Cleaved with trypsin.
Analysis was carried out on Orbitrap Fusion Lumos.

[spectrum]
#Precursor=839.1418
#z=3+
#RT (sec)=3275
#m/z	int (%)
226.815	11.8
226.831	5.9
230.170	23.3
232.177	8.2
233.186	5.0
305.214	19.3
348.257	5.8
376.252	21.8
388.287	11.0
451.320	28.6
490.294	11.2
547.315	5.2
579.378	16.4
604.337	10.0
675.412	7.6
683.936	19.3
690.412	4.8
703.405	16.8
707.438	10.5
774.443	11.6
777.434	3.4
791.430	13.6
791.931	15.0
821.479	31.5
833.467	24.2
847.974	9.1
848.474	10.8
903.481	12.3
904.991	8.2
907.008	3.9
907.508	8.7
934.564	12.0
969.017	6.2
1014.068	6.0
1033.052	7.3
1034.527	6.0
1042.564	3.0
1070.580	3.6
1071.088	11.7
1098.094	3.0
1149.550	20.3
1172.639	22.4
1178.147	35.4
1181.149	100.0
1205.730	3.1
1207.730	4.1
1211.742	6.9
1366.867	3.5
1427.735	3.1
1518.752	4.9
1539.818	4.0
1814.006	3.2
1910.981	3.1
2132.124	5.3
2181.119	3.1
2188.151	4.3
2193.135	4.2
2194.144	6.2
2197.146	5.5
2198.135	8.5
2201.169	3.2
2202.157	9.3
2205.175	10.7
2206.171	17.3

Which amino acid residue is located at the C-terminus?
That is lysine (K).

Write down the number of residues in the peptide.
The peptide has 15 residues.

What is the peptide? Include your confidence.
1. [+304.2071]-ANGGVAEMDK[+304.2071]INQQK[+304.2071] [0.99]

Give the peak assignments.
305.214  cleaved tag
348.257  a1
376.252  b1
451.320  y1
490.294  b2
547.315  b3
579.378  y2
604.337  b4
675.412  a5
683.936  y6(2+)
690.412  y3-NH3
703.405  b5
707.438  y3
774.443  b6
791.430  b10(2+)
791.931  b10(2+) isotope
821.479  y4
833.467  parent-NH3(3+)
847.974  b11(2+)
848.474  b11(2+) isotope
903.481  b7
904.991  b12(2+)
907.008  y10(2+)
934.564  y5
969.017  b13(2+)
1033.052  b14(2+)
1034.527  b8
1070.580  y14(2+)
1149.550  b9
1366.867  y6